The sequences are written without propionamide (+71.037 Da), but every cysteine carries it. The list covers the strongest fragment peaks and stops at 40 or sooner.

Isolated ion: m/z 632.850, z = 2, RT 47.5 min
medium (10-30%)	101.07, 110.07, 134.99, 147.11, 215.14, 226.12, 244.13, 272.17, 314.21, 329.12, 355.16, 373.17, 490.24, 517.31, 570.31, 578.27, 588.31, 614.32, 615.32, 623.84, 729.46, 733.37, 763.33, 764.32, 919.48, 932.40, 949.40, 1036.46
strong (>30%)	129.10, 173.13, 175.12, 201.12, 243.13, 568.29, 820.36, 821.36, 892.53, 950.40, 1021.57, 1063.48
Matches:
  DKEYAEIIRK (prob. 0.90)
Explained intensity: 24% | Cleavages seen: 4 of 9 | Source protein: Ubiquitin-conjugating enzyme E2 R2 (UBE2R2, Q712K3) | Taxon: Homo sapiens | Order taken from the database: D1-K2, A5-R9
Annotation: y1-H2O (129.10) | y1 (147.11) | b2-H2O (226.12) | b2 (244.13) | b3-H2O (355.16) | b3 (373.17) | precursor-H2O++ (623.84) | y6 (729.46) | y7 (892.53) | y8 (1021.57)

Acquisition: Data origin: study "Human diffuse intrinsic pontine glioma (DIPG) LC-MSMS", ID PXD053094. Biological source: Homo sapiens. Sample conditions: material: anti-Flag immunoprecipitate from whole-cell lysate; extract: Flag affinity pull-down, SDS-PAGE gel bands. Proteolytic enzyme: trypsin. MS instrument: Q Exactive HF | fragmentation: HCD.